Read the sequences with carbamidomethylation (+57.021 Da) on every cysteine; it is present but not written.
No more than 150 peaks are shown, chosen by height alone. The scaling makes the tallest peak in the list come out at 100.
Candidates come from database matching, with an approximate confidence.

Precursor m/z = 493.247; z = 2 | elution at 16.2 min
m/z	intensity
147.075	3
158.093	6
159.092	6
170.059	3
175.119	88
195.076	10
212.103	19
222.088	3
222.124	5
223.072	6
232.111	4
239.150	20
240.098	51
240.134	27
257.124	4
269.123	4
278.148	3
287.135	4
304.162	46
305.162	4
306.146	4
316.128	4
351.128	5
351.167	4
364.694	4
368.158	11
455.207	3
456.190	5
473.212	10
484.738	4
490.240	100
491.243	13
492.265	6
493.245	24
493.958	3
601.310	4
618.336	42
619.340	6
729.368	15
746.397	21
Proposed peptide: [-17.0265]-QQQKWER, confident, 99%
Modified residues: cyclisation to pyroglutamate on the N-terminus
Molecular formula: C43H64N14O13
Calculated monoisotopic mass: 984.4777 Da
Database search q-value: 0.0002
Source protein: Serine protease 23 (PRSS23, O95084)
Protein positions: 328-334
Order taken from the database: Q1-Q2
Identified fragments:
* 158.093 = y1-NH3
* 159.092 = Imm-W
* 175.119 = y1
* 212.103 = a2
* 222.088 = b2-H2O
* 223.072 = b2-NH3
* 240.098 = b2
* 257.124 = internal-QQ
* 287.135 = y2-NH3
* 304.162 = y2
* 305.162 = y2+i
* 316.128 = internal-WE
* 351.128 = b3-NH3
* 364.694 = y5-H2O(2+)
* 368.158 = b3
* 473.212 = y3-NH3
* 490.240 = y3
* 491.243 = y3+i
* 493.245 = prec(2+)
* 601.310 = y4-NH3
* 618.336 = y4
* 619.340 = y4+i
* 729.368 = y5-NH3
* 746.397 = y5

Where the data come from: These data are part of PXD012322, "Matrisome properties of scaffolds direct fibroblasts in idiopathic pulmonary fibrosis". Sample organism: Homo sapiens. Lyophilized scaffold slices homogenized in 8 M urea, reduced, alkylated, trypsin digested, desalted on C18 or SOLA-SPE; 1 µg peptides on 25 cm EASY-spray column, EASY-nLC 1000, 60 min gradient, Q Exactive Plus top-15 DDA. Recorded for this sample: clinical group: healthy. Cleaved with trypsin. The peptide ions were fragmented by HCD.